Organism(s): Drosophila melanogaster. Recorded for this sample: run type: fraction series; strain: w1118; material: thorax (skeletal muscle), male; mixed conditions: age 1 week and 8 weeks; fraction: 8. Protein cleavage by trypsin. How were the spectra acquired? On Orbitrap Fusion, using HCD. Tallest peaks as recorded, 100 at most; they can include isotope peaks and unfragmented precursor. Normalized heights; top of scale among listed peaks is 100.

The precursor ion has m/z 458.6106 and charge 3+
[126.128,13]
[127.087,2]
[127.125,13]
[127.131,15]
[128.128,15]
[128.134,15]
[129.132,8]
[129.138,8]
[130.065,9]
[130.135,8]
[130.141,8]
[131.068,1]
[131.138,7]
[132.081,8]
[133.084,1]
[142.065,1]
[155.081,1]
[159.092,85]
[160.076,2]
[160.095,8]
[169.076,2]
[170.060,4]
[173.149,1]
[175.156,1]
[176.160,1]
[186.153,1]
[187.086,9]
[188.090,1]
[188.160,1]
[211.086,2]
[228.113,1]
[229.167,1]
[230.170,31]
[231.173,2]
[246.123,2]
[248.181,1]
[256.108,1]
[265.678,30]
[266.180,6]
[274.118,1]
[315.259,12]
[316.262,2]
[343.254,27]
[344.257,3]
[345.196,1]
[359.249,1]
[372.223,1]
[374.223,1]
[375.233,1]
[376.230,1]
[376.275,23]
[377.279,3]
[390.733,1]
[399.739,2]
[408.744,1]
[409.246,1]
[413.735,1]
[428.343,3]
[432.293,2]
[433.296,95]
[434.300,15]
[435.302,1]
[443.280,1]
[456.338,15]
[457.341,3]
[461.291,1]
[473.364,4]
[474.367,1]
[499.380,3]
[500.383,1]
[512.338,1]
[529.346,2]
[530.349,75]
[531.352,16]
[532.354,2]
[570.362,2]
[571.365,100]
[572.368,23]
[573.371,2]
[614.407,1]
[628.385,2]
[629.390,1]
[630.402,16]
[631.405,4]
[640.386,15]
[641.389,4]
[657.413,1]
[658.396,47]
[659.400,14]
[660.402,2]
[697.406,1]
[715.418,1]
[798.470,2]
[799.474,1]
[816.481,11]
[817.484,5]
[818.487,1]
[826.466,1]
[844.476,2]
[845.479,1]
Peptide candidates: {"(+229.16)-LLDSWPGK(+229.16)": "very high, 99%"}
Modified residues: a TMT 6/10/11-plex tag on the N-terminus and a TMT 6/10/11-plex tag on K8
Molecular formula: C59[13C]8H106N12[15N]2O16
Monoisotopic mass: 1372.8120 Da
Error: -1.5 ppm
Explained intensity: 91%
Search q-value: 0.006
Species: Drosophila melanogaster
Precursor neutral mass: 1372.810 Da
Fragment ions:
b3: 571.37
y2: 433.30
immonium W: 159.09
y3: 530.35
b4: 658.40
intact tag: 230.17
y3^2: 265.68
b1: 343.25
b3 isotope: 572.37
y1: 376.28
y3 isotope: 531.35
a4: 630.40
tag reporter: 128.13
b4-18: 640.39
b2: 456.34
y2 isotope: 434.30
tag reporter: 127.13
tag reporter: 128.13
b4 isotope: 659.40
tag reporter: 126.13
tag reporter: 127.13
a1: 315.26
a5: 816.48
immonium W isotope: 160.10
tag reporter: 129.14
tag reporter: 129.13
tag reporter: 130.14
tag reporter: 130.14
tag reporter: 131.14
y3^2 isotope: 266.18
a5 isotope: 817.48
b4-18 isotope: 641.39
a4 isotope: 631.41
y1 isotope: 377.28
b1 isotope: 344.26
b2 isotope: 457.34
a2: 428.34
b5: 844.48
b3 2nd isotope: 573.37
intact tag isotope: 231.17
int. SW-28: 246.12
a1 isotope: 316.26
y3 2nd isotope: 532.35
int. PG-28: 127.09
b4 2nd isotope: 660.40
b5-18: 826.47
int. PG: 155.08
y2 2nd isotope: 435.30
y3-18: 512.34
int. SW: 274.12
a5 2nd isotope: 818.49
b5 isotope: 845.48
y1-17: 359.25
int. SW-18: 256.11